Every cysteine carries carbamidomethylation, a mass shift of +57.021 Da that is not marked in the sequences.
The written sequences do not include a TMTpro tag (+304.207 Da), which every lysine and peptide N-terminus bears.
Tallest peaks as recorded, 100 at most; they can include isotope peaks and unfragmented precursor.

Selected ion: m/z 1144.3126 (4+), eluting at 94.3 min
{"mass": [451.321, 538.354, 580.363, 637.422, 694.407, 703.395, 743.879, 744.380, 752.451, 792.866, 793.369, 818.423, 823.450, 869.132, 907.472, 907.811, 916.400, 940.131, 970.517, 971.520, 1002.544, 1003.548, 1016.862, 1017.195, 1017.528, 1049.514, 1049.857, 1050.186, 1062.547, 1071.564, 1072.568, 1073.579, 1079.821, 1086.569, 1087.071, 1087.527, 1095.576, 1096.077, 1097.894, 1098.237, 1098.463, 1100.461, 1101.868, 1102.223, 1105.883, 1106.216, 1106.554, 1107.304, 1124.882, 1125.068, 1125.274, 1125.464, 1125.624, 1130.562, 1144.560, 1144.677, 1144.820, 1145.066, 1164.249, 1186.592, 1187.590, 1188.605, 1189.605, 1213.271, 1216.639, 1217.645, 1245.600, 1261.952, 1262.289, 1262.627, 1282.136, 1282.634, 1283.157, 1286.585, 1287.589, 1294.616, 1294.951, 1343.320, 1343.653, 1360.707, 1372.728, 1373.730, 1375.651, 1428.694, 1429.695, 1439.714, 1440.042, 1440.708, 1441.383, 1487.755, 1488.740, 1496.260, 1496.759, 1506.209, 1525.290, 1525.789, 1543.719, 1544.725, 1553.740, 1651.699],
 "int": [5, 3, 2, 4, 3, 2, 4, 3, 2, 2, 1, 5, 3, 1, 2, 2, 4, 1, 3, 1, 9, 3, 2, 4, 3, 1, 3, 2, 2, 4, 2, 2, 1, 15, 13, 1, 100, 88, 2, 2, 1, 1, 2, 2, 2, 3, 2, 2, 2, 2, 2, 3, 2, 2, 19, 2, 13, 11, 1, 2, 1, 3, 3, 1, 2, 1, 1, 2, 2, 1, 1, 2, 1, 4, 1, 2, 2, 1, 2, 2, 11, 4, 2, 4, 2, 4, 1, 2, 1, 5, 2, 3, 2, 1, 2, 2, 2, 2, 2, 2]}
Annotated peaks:
m/z 451.32: y1
m/z 580.36: y2
m/z 694.41: y3
m/z 743.88: b10-H3PO4^2
m/z 744.38: b10-H3PO4^2+i
m/z 792.87: b10^2
m/z 793.37: b10^2+i
m/z 823.45: y4
m/z 970.52: y5
m/z 971.52: y5+i
m/z 1049.51: b21^3
m/z 1049.86: b21^3+i
m/z 1050.19: b21^3+2i
m/z 1071.56: y6
m/z 1072.57: y6+i
m/z 1073.58: y6+2i
m/z 1087.53: b22^3
m/z 1186.59: y7
m/z 1187.59: y7+i
m/z 1282.14: y16^2
m/z 1282.63: y16^2+i
m/z 1428.69: y9
m/z 1429.70: y9+i
m/z 1543.72: y10
m/z 1544.73: y10+i
Peptide matches:
- VREIEES(+79.97)QNDITNVKEEDTIDNQDTFENEK | fairly confident
Error: +1.0 ppm | Matched intensity: 13% | Cleavages seen: 12 of 29 | From protein: Translation initiation factor eIF2B subunit epsilon (PF3D7_1213900, A0A144A0U7) | Protein's organism: Plasmodium falciparum | Neutral mass: 4573.221 Da | Residues the ladder does not order: V1-D10, I11-V14, K15-I20

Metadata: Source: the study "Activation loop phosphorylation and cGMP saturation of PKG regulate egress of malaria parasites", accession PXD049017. Species: Plasmodium falciparum 3D7. The peptides result from digestion with trypsin. Fragmentation: CID; instrument: Orbitrap Eclipse.